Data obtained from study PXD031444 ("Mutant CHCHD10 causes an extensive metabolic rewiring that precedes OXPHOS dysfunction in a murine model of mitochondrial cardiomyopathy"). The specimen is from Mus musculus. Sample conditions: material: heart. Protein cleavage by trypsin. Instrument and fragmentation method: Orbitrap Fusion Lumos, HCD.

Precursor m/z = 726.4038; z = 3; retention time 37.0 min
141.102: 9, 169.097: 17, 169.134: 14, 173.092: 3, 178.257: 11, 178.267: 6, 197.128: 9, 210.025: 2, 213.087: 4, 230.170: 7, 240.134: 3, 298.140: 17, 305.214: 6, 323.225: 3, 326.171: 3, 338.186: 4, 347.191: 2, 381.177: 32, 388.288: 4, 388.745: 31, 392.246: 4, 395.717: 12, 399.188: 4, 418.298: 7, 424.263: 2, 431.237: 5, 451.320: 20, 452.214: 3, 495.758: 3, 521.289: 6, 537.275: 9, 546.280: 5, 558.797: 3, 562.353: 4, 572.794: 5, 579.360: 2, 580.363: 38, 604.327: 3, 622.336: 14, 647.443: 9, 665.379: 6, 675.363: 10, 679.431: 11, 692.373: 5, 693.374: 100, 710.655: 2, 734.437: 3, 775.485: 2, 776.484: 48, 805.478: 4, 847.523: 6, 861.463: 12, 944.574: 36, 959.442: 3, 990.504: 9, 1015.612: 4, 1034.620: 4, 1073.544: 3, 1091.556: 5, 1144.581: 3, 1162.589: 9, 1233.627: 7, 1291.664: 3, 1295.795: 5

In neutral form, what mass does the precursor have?
It comes to 2176.190 Da, via (m/z − 1.00728) × 3.

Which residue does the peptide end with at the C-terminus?
Lysine (K)

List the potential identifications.
[+304.2071]-SETAPAETAAPAPVEK[+304.2071], probability 99%

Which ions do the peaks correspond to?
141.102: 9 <int. AP-CO>, 169.097: 17 <int. AP>, 169.134: 14 <int. PV-CO>, 173.092: 3 <int. TA>, 178.257: 11 <n/a>, 178.267: 6 <n/a>, 197.128: 9 <int. PV>, 210.025: 2 <n/a>, 213.087: 4 <n/a>, 230.170: 7 <n/a>, 240.134: 3 <int. APA>, 298.140: 17 <int. PAE>, 305.214: 6 <whole tag>, 323.225: 3 <n/a>, 326.171: 3 <int. PVE>, 338.186: 4 <n/a>, 347.191: 2 <n/a>, 381.177: 32 <n/a>, 388.288: 4 <n/a>, 388.745: 31 <y4^2>, 392.246: 4 <b1>, 395.717: 12 <n/a>, 399.188: 4 <int. ETAP>, 418.298: 7 <n/a>, 424.263: 2 <y5^2>, 431.237: 5 <n/a>, 451.320: 20 <y1>, 452.214: 3 <n/a>, 495.758: 3 <n/a>, 521.289: 6 <b2>, 537.275: 9 <n/a>, 546.280: 5 <n/a>, 558.797: 3 <n/a>, 562.353: 4 <y2-H2O>, 572.794: 5 <n/a>, 579.360: 2 <n/a>, 580.363: 38 <y2>, 604.327: 3 <b3-H2O>, 622.336: 14 <b3>, 647.443: 9 <n/a>, 665.379: 6 <a4>, 675.363: 10 <b4-H2O>, 679.431: 11 <y3>, 692.373: 5 <n/a>, 693.374: 100 <b4>, 710.655: 2 <n/a>, 734.437: 3 <n/a>, 775.485: 2 <n/a>, 776.484: 48 <y4>, 805.478: 4 <n/a>, 847.523: 6 <y5>, 861.463: 12 <b6>, 944.574: 36 <y6>, 959.442: 3 <n/a>, 990.504: 9 <b7>, 1015.612: 4 <y7>, 1034.620: 4 <n/a>, 1073.544: 3 <b8-H2O>, 1091.556: 5 <b8>, 1144.581: 3 <b9-H2O>, 1162.589: 9 <b9>, 1233.627: 7 <b10>, 1291.664: 3 <n/a>, 1295.795: 5 <n/a>

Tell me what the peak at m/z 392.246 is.
m/z 392.246 is labelled b1, which refers to the first residue (S), charge 1+.

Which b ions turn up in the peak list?
b1, b2, b3, b4, b6, b7, b8, b9 and b10.